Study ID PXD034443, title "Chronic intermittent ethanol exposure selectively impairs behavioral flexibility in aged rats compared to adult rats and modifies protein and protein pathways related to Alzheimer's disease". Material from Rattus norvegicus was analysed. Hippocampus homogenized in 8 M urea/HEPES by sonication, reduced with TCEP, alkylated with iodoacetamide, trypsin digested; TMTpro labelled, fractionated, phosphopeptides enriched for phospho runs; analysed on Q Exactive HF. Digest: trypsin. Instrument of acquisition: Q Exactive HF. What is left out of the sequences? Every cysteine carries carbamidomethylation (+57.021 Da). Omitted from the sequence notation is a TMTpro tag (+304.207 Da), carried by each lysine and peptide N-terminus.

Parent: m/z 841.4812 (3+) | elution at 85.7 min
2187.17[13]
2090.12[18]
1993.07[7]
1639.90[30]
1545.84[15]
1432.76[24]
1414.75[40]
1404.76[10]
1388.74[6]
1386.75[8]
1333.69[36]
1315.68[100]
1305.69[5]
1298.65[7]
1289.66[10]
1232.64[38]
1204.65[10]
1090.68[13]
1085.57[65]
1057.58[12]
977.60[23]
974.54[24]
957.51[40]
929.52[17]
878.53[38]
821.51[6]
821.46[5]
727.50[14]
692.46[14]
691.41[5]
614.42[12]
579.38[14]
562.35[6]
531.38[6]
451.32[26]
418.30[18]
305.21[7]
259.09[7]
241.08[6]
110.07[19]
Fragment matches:
* 451.32 = y1 +K
* 579.38 = y2 +Q
* 692.46 = y3 +L
* 821.51 = y4 +E
* 878.53 = y5 +G
* 977.60 = y6 +V
* 1090.68 = y7 +I
* 418.30 = b1 +L
* 531.38 = b2 +L
* 691.41 = b3 +C
* 957.51 = b5 +EH
* 1085.57 = b6 +Q
* 1232.64 = b7 +F
* 1333.69 = b8 +T
* 1432.76 = b9 +V
* 1545.84 = b10 +I
* 562.35 = y2-NH3
* 1315.68 = b8-H2O
* 1414.75 = b9-H2O
* 929.52 = a5
* 1057.58 = a6
* 1204.65 = a7
* 1305.69 = a8
* 1404.76 = a9
* 110.07 = H immonium
* 305.21 = tag ion
Candidate: LLCEHQFTVIVGELQK
Chance of being right: 99%
Lower-ranked matches: none
Mods: only the fixed ones
Theoretical neutral mass: 2521.4224 Da
Intensity explained: 78%
Cleavages seen: 14 of 15
Protein's organism: Rattus norvegicus
Measured neutral mass: 2521.422 Da
Order not fixed by the main ion series: E4-H5